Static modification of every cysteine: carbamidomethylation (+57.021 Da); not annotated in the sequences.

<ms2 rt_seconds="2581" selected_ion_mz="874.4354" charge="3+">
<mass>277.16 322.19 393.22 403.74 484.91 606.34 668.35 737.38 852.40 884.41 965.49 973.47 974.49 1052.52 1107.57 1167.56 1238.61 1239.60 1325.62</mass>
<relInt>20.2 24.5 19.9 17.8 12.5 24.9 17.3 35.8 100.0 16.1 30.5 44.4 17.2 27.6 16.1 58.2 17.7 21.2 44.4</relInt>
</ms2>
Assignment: LYFYDSIAPILSADSIDMNVAFR
Estimated probability: 99%
Mods: none
Monoisotopic mass: 2620.2883 Da
Bond coverage: 11 of 22
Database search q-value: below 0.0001
Protein match: Methylenetetrahydrofolate--tRNA-(uracil-5-)-methyltransferase TrmFO (trmFO, Q9S449)
Residues: 158-180
Taxon: Myxococcus xanthus
Residues whose order the peaks leave open: L1-Y2, F3-A8, P9-L11, S12-A13, N19-V20, F22-R23
Fragment annotation:
852.40 → y7
1167.56 → y10
973.47 → b8
1325.62 → y12
737.38 → y6
965.49 → y8
1052.52 → y9
606.34 → y5
322.19 → y2
277.16 → b2
393.22 → y3

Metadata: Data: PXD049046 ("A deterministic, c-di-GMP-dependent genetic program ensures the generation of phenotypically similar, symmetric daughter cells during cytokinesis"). The sample derives from Myxococcus xanthus. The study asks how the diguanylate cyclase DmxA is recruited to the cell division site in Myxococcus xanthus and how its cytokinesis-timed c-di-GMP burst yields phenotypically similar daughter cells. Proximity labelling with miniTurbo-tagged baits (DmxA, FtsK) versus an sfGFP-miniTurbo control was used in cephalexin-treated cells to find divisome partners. The sample: material: cells; treatment: biotin 100 µM and cephalexin 35 µg/ml; time: 4 h; medium: 1% CTT liquid medium; extract: streptavidin enrichment of biotinylated proteins, on-bead tryptic digest. The protease here was trypsin. Instrument and fragmentation method: Orbitrap Exploris 480, HCD.